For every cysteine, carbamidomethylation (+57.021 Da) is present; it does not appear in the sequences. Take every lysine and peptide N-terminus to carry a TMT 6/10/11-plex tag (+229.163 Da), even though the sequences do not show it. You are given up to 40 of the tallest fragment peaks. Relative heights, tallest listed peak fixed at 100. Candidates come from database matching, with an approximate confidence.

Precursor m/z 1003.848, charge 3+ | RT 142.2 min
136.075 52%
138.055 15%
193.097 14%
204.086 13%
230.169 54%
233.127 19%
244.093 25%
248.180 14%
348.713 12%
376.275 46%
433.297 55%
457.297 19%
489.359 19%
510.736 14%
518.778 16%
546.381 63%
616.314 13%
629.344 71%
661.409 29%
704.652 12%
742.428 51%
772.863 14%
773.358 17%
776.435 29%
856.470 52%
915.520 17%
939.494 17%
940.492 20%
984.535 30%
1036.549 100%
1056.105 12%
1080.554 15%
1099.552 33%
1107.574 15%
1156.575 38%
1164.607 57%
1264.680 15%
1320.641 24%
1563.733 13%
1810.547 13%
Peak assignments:
mz,ion
376.275,y1
433.297,y2
546.381,y3
661.409,y4
776.435,y5
939.494,y6
1036.549,y7
518.778,y7(2+)
1164.607,y9
457.297,b2
629.344,b4
742.428,b5
856.470,b6
984.535,b7
1099.552,b8
1156.575,b9
244.093,int QD
136.075,imm(Y)
230.169,whole tag
940.492,y6+i
Call: NIGDINQDGYQDIAVGAPYDDLGK (near certain, 99%)
Modifications: only the fixed ones
Molecular formula: C126[13C]8H207N31[15N]2O45
Bonds covered: 15 of 23
Protein: Integrin subunit alpha 6 (ITGA6, A0ABI7ZUC6)
Neutral mass: 3008.522 Da

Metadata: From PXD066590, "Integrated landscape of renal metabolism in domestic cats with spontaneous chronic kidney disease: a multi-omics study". Biological source: Felis catus. Conditions of this sample: material: kidney cortex. Digestion: trypsin. The experiment used Orbitrap Fusion Lumos as its mass spectrometer.